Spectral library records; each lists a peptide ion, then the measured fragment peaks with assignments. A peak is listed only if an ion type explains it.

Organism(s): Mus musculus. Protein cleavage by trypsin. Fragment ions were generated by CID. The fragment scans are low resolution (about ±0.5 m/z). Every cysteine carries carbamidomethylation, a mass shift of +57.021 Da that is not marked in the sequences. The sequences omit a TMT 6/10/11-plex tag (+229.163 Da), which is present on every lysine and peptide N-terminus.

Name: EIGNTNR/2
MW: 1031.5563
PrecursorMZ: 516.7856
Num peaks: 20
175.2 9 y1
331.3 5 a1
359.3 20 b1
360.3 2 b1 isotope
390.2 2 y3
444.3 4 a2
472.4 13 b2
473.3 2 b2 isotope
487.3 3 y4-17
508.2 100 precursor-18^2
529.3 9 b3
561.3 12 y5
643.4 13 b4
644.4 3 b4 isotope
674.3 23 y6
675.4 2 y6 isotope
726.3 3 b5-18
744.4 12 b5
840.4 3 b6-18
858.6 26 b6
Reliability: confident, 99%

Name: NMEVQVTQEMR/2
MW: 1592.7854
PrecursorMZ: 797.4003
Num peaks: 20
306.3 21 y2
344.2 15 b1
435.3 3 y3
447.3 5 a2
475.2 9 b2
563.3 4 y4
576.4 5 a3
604.2 32 b3
647.2 4 y5-17
664.4 14 y5
665.4 8 y5 isotope
703.4 15 b4
789.2 100 precursor-17^2
831.4 15 b5
874.3 4 y7-17
891.3 10 y7
930.5 17 b6
990.3 14 y8
1142.5 4 b8-17
1288.6 12 b9
Reliability: confident, 99%

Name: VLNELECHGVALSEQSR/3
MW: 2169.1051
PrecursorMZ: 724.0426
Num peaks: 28
519.1 5 y4
542.4 23 y10^2
606.1 23 y5
607.2 8 y5 isotope
612.6 18 b8^2
622.1 19 y11^2
641.5 85 b9^2
685.2 17 b4
691.0 100 b10^2
718.0 28 precursor-18^3
719.0 31 y6
720.1 7 y6 isotope
726.6 12 b11^2
743.5 16 y13^2
783.1 30 b12^2
790.2 50 y7
791.2 22 y7 isotope
798.2 12 b5
799.3 6 b5 isotope
889.3 16 y8
890.2 11 y8 isotope
927.3 33 b6
928.3 15 b6 isotope
946.3 47 y9
947.3 31 y9 isotope
998.4 4 b16^2
1083.3 6 y10
1087.3 20 b7
Reliability: confident, 99%

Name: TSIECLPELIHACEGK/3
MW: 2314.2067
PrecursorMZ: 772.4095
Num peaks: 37
376.3 14 y1
433.2 34 y2
456.6 8 y6-18^2
465.8 71 y6^2
522.1 8 y7^2
544.3 20 y3-18
562.2 30 y3
578.7 19 y8^2
580.2 14 b8^2
636.9 21 b9^2
660.2 11 b4
691.7 36 y10^2
722.2 80 y4
723.1 17 y4 isotope
752.9 10 b11-18^2
761.8 71 b11^2
766.3 39 precursor-18^3
793.3 100 y5
794.2 20 y5 isotope
797.5 78 b12^2
820.2 15 b5
828.4 15 y12^2
877.5 38 b13^2
892.9 12 y13^2
930.3 77 y6
931.3 14 y6 isotope
933.3 76 b6
934.3 23 b6 isotope
942.3 33 b14^2
970.4 10 b15^2
1043.5 21 y7
1159.4 34 b8
1160.3 15 b8 isotope
1272.5 25 b9
1273.6 12 b9 isotope
1385.6 53 b10
1386.5 23 b10 isotope
Reliability: confident, 99%

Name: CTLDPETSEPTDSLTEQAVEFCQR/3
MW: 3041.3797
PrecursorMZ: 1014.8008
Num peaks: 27
463.2 32 y3 or a2
604.2 15 b3
610.2 74 y4
611.2 35 y4 isotope
719.3 35 b4
739.2 79 y5
740.3 43 y5 isotope
838.2 23 y6
879.8 29 b14-18^2 or b14-17^2
888.5 5 b14^2
891.1 30 y15^2
909.3 16 y7
910.2 10 y7 isotope
939.3 15 b15^2
945.3 12 b6
946.3 6 b6 isotope
1003.4 16 b16^2
1037.5 11 y8
1038.4 9 y8 isotope
1094.4 10 b18-18^2 or b18-17^2
1103.2 100 b18^2
1133.5 8 b8
1166.5 7 y9
1262.5 54 b9
1263.5 46 b9 isotope
1267.4 11 y10
1290.9 17 b21^2
Reliability: confident, 99%